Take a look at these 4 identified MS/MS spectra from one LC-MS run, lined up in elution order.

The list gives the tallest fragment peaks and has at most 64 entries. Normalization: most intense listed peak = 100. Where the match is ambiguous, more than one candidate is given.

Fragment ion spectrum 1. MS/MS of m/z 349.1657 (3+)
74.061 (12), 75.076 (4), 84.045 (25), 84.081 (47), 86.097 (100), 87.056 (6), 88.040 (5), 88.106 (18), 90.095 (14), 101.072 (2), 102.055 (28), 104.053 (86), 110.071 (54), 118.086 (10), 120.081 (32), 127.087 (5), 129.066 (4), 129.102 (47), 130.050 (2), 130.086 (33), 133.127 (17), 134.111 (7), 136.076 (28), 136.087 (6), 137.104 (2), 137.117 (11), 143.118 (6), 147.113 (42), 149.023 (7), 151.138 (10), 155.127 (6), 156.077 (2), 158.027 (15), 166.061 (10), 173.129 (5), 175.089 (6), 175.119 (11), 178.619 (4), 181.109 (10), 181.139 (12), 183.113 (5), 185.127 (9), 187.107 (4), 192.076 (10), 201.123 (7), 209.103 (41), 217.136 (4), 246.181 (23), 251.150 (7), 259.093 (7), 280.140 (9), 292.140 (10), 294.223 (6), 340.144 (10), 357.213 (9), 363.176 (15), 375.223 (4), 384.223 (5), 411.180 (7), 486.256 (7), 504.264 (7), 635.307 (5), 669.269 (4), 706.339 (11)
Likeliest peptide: MAHAMEEVK (prob. 99%)
Labelled peaks: y1^2 74.061, imm E-H2O 84.045, imm K-NH3 84.081, imm E 102.055, imm M 104.053, imm H 110.071, y1-H2O 129.102, y1-NH3 130.086, y1 147.113, a2 175.089, y2 246.181, internal-AHA 280.140, b3 340.144, y3-H2O 357.213, y3 375.223, b4 411.180, y4-H2O 486.256, y4 504.264, y5 635.307, y6 706.339

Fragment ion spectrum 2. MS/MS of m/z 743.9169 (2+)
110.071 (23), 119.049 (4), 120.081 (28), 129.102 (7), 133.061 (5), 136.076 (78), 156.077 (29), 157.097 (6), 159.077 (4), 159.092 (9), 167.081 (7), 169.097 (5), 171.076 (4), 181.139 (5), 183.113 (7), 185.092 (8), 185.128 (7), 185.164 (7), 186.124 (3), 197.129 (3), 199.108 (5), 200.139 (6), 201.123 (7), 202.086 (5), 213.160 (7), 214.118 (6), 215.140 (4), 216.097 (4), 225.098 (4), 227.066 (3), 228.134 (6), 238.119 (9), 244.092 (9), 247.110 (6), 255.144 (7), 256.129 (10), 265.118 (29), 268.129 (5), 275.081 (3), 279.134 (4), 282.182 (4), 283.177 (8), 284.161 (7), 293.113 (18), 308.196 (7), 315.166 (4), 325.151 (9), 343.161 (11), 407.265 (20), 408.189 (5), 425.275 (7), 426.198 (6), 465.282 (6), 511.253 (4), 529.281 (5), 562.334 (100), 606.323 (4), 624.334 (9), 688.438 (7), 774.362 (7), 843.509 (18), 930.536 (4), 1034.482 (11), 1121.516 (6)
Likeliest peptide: LSTPSASPAIPPLVH (prob. 99%)
Labelled peaks: imm H 110.071, y1 156.077, b2-H2O 183.113, b2 201.123, internal-PSA-H2O 238.119, y2 255.144, internal-PSA 256.129, internal-PAI 282.182, b3-H2O 284.161, internal-IPP 308.196, internal-PSAS 343.161, internal-PPLV 407.265, y4 465.282, internal-PSASPA 511.253, y5 562.334, y8 843.509, y9 930.536

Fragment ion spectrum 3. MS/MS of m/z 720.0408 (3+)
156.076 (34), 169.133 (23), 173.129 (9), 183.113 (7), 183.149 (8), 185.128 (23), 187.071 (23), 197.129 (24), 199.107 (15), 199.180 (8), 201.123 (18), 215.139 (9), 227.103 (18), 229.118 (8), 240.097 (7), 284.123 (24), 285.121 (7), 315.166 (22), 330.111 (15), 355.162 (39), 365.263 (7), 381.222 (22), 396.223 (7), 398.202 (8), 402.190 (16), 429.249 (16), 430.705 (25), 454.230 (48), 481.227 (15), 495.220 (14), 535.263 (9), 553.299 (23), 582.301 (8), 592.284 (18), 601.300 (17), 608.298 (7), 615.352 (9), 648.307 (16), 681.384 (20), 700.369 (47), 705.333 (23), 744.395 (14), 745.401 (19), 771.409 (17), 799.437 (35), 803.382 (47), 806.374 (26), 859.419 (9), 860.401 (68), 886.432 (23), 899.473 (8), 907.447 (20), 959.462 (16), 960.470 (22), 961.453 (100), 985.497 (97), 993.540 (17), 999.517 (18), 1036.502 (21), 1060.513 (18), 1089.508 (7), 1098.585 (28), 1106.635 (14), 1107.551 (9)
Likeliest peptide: VPEQVFVADLVTGPNGHLEH (prob. 98%)
Labelled peaks: y1 156.076, a2 169.133, internal-VT-CO 173.129, internal-VT-H2O 183.113, internal-AD 187.071, b2 197.129, internal-PE-CO 199.107, internal-VT 201.123, internal-PE 227.103, internal-DL 229.118, y2 285.121, internal-PEQ 355.162, y3 398.202, y7^2 402.190, y8^2 430.705, b4 454.230, y9^2 481.227, y4 535.263, b5 553.299, y5 592.284, internal-PEQVF 601.300, internal-PNGHLE 648.307, b6 700.369, b7 799.437, y7 803.382, y8 860.401, y9 961.453, b9 985.497, y10 1060.513, b10 1098.585

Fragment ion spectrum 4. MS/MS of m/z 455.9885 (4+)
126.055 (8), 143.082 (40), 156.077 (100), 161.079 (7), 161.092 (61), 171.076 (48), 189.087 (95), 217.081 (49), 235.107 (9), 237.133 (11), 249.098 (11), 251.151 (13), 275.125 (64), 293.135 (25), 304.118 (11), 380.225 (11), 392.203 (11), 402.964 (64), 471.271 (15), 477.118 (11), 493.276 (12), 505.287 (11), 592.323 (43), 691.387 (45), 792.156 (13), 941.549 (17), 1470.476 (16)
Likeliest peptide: STSESFIQHIVSLVHH (prob. 99%)
Labelled peaks: y1 156.077, a2 161.092, b2-H2O 171.076, b2 189.087, internal-SE 217.081, internal-SF 235.107, internal-VH 237.133, internal-HI 251.151, y2-H2O 275.125, y2 293.135, y3 392.203, y8^2 471.271, y4 505.287, y5 592.323, y6 691.387

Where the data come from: Species sampled: Homo sapiens. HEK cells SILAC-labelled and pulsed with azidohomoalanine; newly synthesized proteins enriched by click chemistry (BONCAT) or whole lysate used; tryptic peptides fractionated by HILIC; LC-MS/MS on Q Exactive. Experimental condition: material: cultured cells; fraction: HILIC fraction 9. Fragmented by HCD.